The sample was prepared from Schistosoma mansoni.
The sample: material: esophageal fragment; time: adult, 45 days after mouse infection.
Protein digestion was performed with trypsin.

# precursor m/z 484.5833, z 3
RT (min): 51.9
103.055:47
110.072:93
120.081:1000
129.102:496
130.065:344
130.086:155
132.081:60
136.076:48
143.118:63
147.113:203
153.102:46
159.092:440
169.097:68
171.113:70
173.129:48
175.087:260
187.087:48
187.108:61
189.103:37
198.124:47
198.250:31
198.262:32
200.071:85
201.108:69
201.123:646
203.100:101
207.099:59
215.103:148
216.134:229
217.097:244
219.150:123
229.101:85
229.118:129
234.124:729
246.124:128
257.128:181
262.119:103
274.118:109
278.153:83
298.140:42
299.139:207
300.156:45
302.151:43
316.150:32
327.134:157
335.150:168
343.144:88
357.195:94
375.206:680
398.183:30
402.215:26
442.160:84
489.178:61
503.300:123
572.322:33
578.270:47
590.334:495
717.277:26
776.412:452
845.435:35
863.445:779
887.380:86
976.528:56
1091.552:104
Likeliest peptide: NFVDLSWSKPMK
Estimated probability: 99%
Other possibilities: none close
Error: +0.1 ppm
Share of listed intensity explained: 72%
Backbone bonds with an ion: 10 of 11
Order taken from the database: N1-F2
Fragment ions:
120.081	immonium F
129.102	y1-H2O
130.086	y1-NH3
147.113	y1
159.092	immonium W
173.129	internal LS-CO
187.108	internal VD-CO
198.124	internal SK-H2O
201.108	internal PM-CO
201.123	internal LS
215.103	internal VD
216.134	internal SK
229.101	internal PM
229.118	internal DL
234.124	a2
246.124	internal SW-CO
262.119	b2
274.118	internal SW
278.153	y2
298.140	internal DLS-H2O
316.150	internal DLS
357.195	y3-H2O
375.206	y3
402.215	internal WSK
503.300	y4
572.322	y5-H2O
590.334	y5
776.412	y6
845.435	y7-H2O
863.445	y7
976.528	y8
1091.552	y9